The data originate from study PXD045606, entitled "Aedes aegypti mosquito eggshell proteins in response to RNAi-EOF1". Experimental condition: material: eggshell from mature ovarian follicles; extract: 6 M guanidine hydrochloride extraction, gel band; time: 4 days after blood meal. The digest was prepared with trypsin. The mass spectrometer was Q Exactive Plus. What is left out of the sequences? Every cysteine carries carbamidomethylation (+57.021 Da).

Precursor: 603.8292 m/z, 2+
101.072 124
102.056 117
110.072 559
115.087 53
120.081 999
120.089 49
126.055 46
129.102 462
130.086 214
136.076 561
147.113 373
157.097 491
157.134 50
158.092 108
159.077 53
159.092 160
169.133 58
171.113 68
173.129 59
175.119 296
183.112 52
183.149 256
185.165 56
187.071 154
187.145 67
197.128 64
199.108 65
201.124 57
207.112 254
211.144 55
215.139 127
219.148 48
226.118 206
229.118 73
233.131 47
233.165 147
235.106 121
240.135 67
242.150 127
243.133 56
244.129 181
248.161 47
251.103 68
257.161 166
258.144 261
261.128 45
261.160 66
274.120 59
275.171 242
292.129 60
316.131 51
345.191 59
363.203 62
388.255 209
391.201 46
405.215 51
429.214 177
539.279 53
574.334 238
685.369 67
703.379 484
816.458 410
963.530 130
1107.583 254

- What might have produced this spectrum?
  VGSFIEWIQK - 0.99

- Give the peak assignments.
  120.081 is imm(F) | 157.097 is b2 | 703.379 is y5 | 129.102 is a2 | 816.458 is y6 | 147.113 is y1 | 258.144 is y2-NH3 | 1107.583 is y9 | 207.112 is int SF-CO | 275.171 is y2 | 574.334 is y4 | 130.086 is y1-NH3 | 388.255 is y3 | 226.118 is b3-H2O | 244.129 is b3 | 429.214 is int IEW | 257.161 is y2-H2O | 159.092 is imm(W) | 233.165 is int FI-CO | 963.530 is y7 | 215.139 is int IE-CO | 242.150 is int IQ | 101.072 is imm(Q) | 235.106 is int SF | 102.056 is imm(E) | 685.369 is y5-H2O | 261.160 is int FI | 363.203 is a4 | 292.129 is int GSF | 274.120 is int GSF-H2O | 243.133 is int IE | 405.215 is int GSFI | 316.131 is int EW | 391.201 is b4

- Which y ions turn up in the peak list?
  y1, y2, y3, y4, y5, y6, y7 and y9.

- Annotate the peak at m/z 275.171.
  The m/z 275.171 peak is y2, meaning the last 2 residues (QK), charge 1+.

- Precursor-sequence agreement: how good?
  m/z calculated: 603.8295. Resulting error: -0.5 ppm.